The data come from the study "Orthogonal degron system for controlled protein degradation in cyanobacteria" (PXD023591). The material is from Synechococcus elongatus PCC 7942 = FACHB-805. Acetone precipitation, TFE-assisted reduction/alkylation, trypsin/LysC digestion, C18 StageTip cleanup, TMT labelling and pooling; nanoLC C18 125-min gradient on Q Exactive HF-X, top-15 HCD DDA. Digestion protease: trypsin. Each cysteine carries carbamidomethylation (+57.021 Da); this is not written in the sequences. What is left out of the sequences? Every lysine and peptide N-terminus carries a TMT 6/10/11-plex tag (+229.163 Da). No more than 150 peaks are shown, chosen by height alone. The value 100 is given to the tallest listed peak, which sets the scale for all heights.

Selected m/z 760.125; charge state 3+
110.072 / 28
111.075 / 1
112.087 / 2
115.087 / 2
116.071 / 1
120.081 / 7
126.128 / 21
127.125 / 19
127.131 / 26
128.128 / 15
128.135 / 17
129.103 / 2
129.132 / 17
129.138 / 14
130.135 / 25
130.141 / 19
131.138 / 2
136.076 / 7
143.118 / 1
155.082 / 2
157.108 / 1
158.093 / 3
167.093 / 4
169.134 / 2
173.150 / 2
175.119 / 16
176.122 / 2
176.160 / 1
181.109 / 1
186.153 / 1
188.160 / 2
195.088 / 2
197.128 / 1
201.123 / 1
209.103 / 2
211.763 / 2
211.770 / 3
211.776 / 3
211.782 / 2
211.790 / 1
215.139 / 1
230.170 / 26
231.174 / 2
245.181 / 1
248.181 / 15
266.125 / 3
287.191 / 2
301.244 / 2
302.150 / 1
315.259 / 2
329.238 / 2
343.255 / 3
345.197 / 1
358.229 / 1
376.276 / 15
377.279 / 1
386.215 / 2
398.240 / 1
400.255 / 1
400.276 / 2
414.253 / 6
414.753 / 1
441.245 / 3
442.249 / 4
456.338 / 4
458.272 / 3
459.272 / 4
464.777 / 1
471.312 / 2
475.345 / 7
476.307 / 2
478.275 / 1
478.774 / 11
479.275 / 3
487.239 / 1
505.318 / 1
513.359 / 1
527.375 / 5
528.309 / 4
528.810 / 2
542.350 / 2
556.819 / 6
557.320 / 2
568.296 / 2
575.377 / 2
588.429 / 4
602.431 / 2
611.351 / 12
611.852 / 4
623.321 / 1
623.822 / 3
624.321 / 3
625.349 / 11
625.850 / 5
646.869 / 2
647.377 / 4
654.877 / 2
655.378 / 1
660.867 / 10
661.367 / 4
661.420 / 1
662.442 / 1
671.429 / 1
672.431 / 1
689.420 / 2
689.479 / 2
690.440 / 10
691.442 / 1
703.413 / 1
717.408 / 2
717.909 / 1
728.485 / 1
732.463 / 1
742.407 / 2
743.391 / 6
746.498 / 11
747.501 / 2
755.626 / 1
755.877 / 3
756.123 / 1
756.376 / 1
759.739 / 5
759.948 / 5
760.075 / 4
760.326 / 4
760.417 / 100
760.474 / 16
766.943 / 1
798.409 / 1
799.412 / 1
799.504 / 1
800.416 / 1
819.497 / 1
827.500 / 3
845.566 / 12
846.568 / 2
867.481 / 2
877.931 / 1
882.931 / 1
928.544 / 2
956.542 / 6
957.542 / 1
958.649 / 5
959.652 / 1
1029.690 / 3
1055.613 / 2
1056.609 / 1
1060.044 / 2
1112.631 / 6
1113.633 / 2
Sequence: LIAYHEVGHAIVGTLVK
Confidence: 99%
Also possible: none close
Mods: only the fixed ones
Explained intensity: 58%
Cleavages seen: 16 of 16
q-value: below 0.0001
Species: Synechococcus elongatus
Precursor neutral mass: 2277.353 Da
Stretches of unproven order: none
Interpreted peaks:
110.072,H immonium
111.075,H immonium M+1
126.128,tag reporter
127.125,tag reporter
127.131,tag reporter
128.128,tag reporter
128.135,tag reporter
129.132,tag reporter
129.138,tag reporter
130.135,tag reporter
130.141,tag reporter
131.138,tag reporter
136.076,Y immonium
167.093,int GH-CO
181.109,int HA-CO
195.088,int GH
197.128,int TL-H2O
209.103,int HA
215.139,int TL
230.170,whole tag
231.174,whole tag M+1
266.125,int GHA
315.259,a1
343.255,b1
376.276,y1
377.279,y1 M+1
414.253,b5^2
414.753,b5^2 M+1
456.338,b2
471.312,y7-NH3^2
475.345,y2
478.774,b6^2
479.275,b6^2 M+1
527.375,b3
528.309,b7^2
528.810,b7^2 M+1
556.819,b8^2
557.320,b8^2 M+1
588.429,y3
625.349,b9^2
625.850,b9^2 M+1
660.867,b10^2
661.367,b10^2 M+1
662.442,a4
689.479,y4
690.440,b4
691.442,b4 M+1
717.408,b11^2
717.909,b11^2 M+1
728.485,y5-H2O
746.498,y5
747.501,y5 M+1
766.943,b12^2
799.504,a5
827.500,b5
845.566,y6
846.568,y6 M+1
928.544,a6
956.542,b6
957.542,b6 M+1
958.649,y7
959.652,y7 M+1
1029.690,y8
1055.613,b7
1056.609,b7 M+1
1112.631,b8
1113.633,b8 M+1